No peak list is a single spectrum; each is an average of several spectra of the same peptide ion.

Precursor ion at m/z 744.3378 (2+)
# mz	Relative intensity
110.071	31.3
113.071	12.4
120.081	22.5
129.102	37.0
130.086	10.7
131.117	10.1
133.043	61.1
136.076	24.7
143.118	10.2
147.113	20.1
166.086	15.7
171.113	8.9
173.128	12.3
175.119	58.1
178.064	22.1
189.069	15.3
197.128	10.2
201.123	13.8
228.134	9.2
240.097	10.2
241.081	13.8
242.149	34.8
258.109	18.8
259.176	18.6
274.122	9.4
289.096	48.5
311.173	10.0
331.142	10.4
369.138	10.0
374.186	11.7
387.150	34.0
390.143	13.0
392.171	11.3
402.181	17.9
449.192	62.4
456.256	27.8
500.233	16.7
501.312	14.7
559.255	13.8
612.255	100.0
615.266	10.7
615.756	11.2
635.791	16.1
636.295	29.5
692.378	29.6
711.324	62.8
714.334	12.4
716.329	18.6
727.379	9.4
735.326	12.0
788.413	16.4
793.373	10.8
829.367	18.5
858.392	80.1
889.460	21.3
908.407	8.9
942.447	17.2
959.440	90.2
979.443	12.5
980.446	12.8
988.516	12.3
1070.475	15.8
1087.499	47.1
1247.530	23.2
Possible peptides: {"GMLN[+0.9840]ELDEEPSPR": "fairly confident, 90%"}
Modified residues: deamidation on N4
Molecular formula: C61H98N16O25S
Monoisotopic mass: 1486.6610 Da
Intensity explained: 11%
Bonds covered: 6 of 12
From protein: Poly(A) polymerase I (pcnB, P0ABF1)
Organism: Escherichia coli
Order not fixed by the main ion series: G1-M2, L3-E5, P10-P12
Ions assigned: y1 at 175.119, y4 at 456.256, y6 at 714.334, y7 at 829.367, y8 at 942.447, b2 at 189.069, p-H2O²⁺ at 735.326

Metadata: The biological source of the sample is Escherichia coli. MS2 fragmentation method: HCD.